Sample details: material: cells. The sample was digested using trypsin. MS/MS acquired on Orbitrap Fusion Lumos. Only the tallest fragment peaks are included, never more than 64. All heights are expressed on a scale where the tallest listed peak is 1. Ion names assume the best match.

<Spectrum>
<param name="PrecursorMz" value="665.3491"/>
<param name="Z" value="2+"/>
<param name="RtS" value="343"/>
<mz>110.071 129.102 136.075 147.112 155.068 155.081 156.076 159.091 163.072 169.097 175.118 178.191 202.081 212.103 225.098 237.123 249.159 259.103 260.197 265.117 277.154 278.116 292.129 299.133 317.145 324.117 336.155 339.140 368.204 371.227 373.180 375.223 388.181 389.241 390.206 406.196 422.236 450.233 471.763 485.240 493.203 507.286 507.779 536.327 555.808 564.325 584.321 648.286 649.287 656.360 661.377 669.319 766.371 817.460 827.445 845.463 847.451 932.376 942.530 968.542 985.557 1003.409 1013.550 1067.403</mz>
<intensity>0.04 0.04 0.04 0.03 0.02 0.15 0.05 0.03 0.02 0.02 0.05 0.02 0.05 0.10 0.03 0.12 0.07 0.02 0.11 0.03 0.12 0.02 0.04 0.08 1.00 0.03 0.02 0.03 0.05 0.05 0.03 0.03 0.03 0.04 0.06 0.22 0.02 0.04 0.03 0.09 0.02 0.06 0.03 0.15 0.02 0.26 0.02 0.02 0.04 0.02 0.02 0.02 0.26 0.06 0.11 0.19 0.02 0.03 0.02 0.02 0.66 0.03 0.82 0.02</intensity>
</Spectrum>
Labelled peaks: 163.072 -> y2 +GS | 317.145 -> y4 +PG | 388.181 -> y5 +A | 485.240 -> y6 +P | 669.319 -> y8 +PS | 766.371 -> y9 +P | 155.081 -> b2 +GP | 212.103 -> b3 +G | 368.204 -> b4 +R | 564.325 -> b6 +PV | 661.377 -> b7 +P | 845.463 -> b9 +PS | 942.530 -> b10 +P | 471.763 -> b10++ | 1013.550 -> b11 +A | 507.286 -> b11++ | 555.808 -> b12++ +P | 584.321 -> b13++ +G | 202.081 -> y3-H2O | 299.133 -> y4-H2O | 827.445 -> b9-H2O | 536.327 -> a6 | 985.557 -> a11 | 169.097 -> internal PA | 450.233 -> internal PPSPA
Possible sequences:
1. GPGRPVPPSPAPGGS (prob. 99%)
PTMs: none | Chemical formula: C58H92N18O18 | Monoisotopic mass: 1328.6837 Da | Share of listed intensity explained: 72% | Bonds covered: 10 of 14 | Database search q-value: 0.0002 | Precursor neutral mass: 1328.684 Da | Order not fixed by the main ion series: G1-P2, P5-V6, P8-S9, G14-S15